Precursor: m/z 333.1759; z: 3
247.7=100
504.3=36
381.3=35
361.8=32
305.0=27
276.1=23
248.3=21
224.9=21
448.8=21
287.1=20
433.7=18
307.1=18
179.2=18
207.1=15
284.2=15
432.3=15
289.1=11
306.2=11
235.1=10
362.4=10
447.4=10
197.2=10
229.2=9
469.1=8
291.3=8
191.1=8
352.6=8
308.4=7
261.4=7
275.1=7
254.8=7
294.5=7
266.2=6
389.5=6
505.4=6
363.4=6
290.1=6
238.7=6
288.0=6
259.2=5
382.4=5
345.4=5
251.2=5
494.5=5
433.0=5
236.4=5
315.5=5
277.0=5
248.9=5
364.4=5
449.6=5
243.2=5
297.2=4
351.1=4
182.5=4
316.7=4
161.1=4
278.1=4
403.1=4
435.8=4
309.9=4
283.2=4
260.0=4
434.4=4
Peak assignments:
| m/z | ion |
|---|---|
| 284.2 | y2 +HK |
| 381.3 | y3 +P |
| 247.7 | y4²⁺ +L |
| 361.8 | y6²⁺ +ID |
| 448.8 | y7²⁺ +C[Propionamide] |
| 276.1 | b2 +TC[Propionamide] |
| 504.3 | b4 +ID |
| 382.4 | y3+i |
| 505.4 | b4+i |
Candidate: TC[Propionamide]IDLPHK [probable]
PTMs: propionamide on C2
Monoisotopic mass: 996.5063 Da
Precursor mass error: -0.4 ppm
Intensity explained: 38%
Bonds covered: 5 of 7
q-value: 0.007

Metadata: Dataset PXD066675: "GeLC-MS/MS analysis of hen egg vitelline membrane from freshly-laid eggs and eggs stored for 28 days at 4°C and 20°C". Sample species: Gallus gallus. The study asks how the proteome of the hen egg vitelline membrane changes during 28 days of egg storage at 4 °C and at 20 °C. Membranes from freshly laid eggs and from stored eggs were pooled (six pools of four eggs per condition) and analysed by label-free GeLC-MS/MS in technical triplicate. Recorded for this sample: strain: Lohmann Tradition laying hens; material: egg vitelline membrane; time: 28 days storage; treatment: storage at 4 °C. Cleavage enzyme: trypsin. MS used: LTQ Orbitrap Velos. Low-resolution MS/MS; allow 0.5 m/z on fragment masses.